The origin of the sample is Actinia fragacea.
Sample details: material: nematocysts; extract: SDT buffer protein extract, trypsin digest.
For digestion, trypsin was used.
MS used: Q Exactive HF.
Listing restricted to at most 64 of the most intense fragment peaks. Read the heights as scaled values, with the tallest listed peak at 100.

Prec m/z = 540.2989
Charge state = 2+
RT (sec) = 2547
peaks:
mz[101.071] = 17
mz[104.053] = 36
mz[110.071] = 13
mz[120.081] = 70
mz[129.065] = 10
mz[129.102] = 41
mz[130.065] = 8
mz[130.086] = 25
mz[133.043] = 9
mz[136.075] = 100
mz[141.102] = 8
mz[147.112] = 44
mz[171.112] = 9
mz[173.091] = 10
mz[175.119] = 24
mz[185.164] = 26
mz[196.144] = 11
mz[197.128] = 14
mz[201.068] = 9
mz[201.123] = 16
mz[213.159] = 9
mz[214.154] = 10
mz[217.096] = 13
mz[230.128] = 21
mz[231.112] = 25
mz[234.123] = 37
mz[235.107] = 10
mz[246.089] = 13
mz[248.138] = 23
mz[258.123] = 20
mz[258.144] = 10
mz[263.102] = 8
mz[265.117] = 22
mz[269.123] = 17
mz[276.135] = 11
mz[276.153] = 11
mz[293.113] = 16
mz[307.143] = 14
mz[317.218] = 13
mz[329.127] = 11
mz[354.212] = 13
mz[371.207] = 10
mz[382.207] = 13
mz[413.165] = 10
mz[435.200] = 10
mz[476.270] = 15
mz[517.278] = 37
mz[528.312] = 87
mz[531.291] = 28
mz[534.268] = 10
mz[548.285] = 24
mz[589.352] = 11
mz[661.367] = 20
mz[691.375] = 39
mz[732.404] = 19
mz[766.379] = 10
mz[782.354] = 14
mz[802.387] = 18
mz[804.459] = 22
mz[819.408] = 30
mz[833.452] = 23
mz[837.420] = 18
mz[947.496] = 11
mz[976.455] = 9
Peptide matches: {"QFIYPNGIK": 0.99}
Modifications: none | Molecular formula: C52H78N12O13 | Precursor error: +2.0 ppm | Backbone bonds with an ion: 6 of 8 | From protein: Uncharacterized protein LOC116295926 (LOC116295926, A0A6P8I4M2) | Residues: 493-501 | Order not shown by the fragments: P5-N6, G7-I8
Assignments: 147.112: y1, 317.218: y3, 528.312: y5, 691.375: y6, 804.459: y7, 476.270: y8++, 276.135: b2, 129.102: y1-H2O, 130.086: y1-NH3, 258.123: b2-H2O, 371.207: b3-H2O, 534.268: b4-H2O, 802.387: b7-H2O, 101.071: a1, 248.138: a2, 531.291: precursor-H2O++, 171.112: internal GI, 269.123: internal PNG, 382.207: internal PNGI, 120.081: immonium F, 136.075: immonium Y